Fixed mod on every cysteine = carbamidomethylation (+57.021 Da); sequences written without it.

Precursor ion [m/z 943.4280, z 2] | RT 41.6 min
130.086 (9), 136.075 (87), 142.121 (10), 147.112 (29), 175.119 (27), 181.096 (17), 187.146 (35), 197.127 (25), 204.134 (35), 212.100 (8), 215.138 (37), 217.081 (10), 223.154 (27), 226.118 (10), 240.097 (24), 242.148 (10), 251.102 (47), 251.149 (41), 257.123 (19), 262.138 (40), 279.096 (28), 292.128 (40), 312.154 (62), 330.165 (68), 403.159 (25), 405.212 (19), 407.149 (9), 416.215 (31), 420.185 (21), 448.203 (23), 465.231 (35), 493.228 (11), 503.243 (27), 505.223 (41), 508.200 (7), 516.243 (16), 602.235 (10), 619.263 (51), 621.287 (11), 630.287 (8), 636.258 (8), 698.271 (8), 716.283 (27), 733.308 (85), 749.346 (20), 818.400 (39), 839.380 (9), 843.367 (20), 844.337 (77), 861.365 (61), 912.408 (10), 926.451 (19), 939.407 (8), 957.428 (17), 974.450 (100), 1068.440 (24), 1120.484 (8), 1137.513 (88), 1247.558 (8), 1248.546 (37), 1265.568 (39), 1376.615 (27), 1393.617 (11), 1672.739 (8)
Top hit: LTDYQQYLQNNGGEDK
Match confidence: secure, 99%
Modifications: none; Precursor mass error: -4.0 ppm; Explained intensity: 75%; Bonds covered: 13 of 15; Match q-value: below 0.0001; Species: Phaeodactylum tricornutum; Residues whose order the peaks leave open: L1-T2, G13-E14
Ions assigned:
147.112: y1 +K
262.138: y2 +D
448.203: y4 +GE
505.223: y5 +G
619.263: y6 +N
733.308: y7 +N
861.365: y8 +Q
974.450: y9 +L
1137.513: y10 +Y
1265.568: y11 +Q
1393.617: y12 +Q
215.138: b2 +LT
330.165: b3 +D
493.228: b4 +Y
621.287: b5 +Q
749.346: b6 +Q
912.408: b7 +Y
130.086: y1-NH3
602.235: y6-NH3
716.283: y7-NH3
844.337: y8-NH3
957.428: y9-NH3
1120.484: y10-NH3
1247.558: y11-H2O
1248.546: y11-NH3
1376.615: y12-NH3
197.127: b2-H2O
312.154: b3-H2O
187.146: a2
465.231: a4
217.081: internal-TD
242.148: internal-LQ
251.102: internal-DY-CO
257.123: internal-QQ
279.096: internal-DY
292.128: internal-YQ
405.212: internal-QYL
420.185: internal-YQQ
508.200: internal-TDYQ
136.075: imm(Y)

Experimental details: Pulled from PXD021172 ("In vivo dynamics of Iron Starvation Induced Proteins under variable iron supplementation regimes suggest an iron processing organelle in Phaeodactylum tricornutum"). Sample organism: Phaeodactylum tricornutum. Recorded for this sample: material: cells. Proteins were proteolysed with trypsin. Instrument used: Q Exactive Plus.